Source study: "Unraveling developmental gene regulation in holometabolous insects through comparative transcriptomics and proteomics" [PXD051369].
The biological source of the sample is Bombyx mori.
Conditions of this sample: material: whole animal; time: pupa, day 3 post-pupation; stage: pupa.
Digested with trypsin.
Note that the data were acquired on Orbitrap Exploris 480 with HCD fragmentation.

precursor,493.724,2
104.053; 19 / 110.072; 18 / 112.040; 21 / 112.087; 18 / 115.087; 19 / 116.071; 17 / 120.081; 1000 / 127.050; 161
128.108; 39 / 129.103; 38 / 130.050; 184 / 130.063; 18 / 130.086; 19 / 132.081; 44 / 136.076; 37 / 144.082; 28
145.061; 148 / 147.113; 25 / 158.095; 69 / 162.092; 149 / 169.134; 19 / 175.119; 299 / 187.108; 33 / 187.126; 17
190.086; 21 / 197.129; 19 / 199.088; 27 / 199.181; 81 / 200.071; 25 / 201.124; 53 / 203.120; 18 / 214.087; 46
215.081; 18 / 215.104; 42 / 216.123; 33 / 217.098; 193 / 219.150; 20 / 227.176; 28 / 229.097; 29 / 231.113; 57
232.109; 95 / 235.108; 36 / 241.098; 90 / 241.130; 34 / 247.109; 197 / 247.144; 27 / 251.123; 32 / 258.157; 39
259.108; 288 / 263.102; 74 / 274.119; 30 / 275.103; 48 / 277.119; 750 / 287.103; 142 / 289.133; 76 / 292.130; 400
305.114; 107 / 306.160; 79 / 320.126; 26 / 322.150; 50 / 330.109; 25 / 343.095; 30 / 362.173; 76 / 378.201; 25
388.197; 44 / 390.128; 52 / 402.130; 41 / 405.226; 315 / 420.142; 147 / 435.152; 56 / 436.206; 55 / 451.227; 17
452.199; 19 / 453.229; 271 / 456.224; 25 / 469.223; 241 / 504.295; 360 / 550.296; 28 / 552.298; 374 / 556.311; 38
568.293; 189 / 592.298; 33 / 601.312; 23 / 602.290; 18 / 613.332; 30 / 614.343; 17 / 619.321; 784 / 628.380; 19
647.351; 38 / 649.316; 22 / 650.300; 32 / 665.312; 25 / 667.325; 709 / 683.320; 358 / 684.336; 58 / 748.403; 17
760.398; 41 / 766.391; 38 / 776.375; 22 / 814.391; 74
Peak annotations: 175.119 [y_1 +R] | 306.160 [y_2 +M] | 453.229 [y_3 +F] | 552.298 [y_4 +V] | 667.325 [y_5 +D] | 814.391 [y_6 +F] | 320.126 [b_2 +(+57.02)-DF] | 435.152 [b_3 +D] | 158.095 [y_1-NH3] | 289.133 [y_2-NH3] | 436.206 [y_3-NH3] | 649.316 [y_5-H2O] | 650.300 [y_5-NH3] | 145.061 [a_1] | 292.130 [a_2] | 362.173 [internal FDV] | 104.053 [imm. M] | 112.087 [imm. R-NH3] | 120.081 [imm. F]
First choice: (+57.02)-DFDVFMR
Confidence in the match: 70%
Other contenders: D(+57.02)FDVFMR [20%]
These differ only in where the modification sits.
Neutral mass: 985.433 Da